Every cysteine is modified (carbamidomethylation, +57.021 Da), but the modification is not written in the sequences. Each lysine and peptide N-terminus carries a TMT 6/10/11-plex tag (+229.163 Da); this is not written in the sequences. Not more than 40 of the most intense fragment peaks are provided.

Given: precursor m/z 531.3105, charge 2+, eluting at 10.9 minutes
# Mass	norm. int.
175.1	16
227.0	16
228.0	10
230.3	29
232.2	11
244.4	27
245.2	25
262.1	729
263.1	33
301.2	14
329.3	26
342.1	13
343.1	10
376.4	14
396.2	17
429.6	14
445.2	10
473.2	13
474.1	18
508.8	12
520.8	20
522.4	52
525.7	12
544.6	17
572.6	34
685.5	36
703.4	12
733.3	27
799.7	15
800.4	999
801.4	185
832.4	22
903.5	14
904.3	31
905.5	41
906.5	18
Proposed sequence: VGSVLDSR - 0.99
Theoretical neutral mass: 1060.6080 Da; Precursor mass error: -1.4 ppm; Source protein: DmX-like protein 2 (DMXL2, Q8TDJ6); Protein positions: 1131-1138; Organism: Homo sapiens; Precursor neutral mass: 1060.606 Da; Order not shown by the fragments: G2-L5
Assigned peaks: 175.1 (y1 +R); 262.1 (y2 +S); 733.3 (y7); 329.3 (b1 +V); 685.5 (b5); 800.4 (b6 +D); 522.4 (prec-H2O++); 801.4 (b6 iso1)

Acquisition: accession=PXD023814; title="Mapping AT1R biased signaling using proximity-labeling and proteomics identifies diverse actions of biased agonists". The sample is from Homo sapiens. Experimental condition: material: cells (streptavidin-enriched proximity-labeled proteins); genotype: doxycycline-inducible AT1R-APEX overexpression; extract: biotin-streptavidin enrichment; method: TMT multiplexed labeling, Orbitrap. Protease used: trypsin. The experiment used CID for fragmentation. The fragment scans are low resolution (about ±0.5 m/z).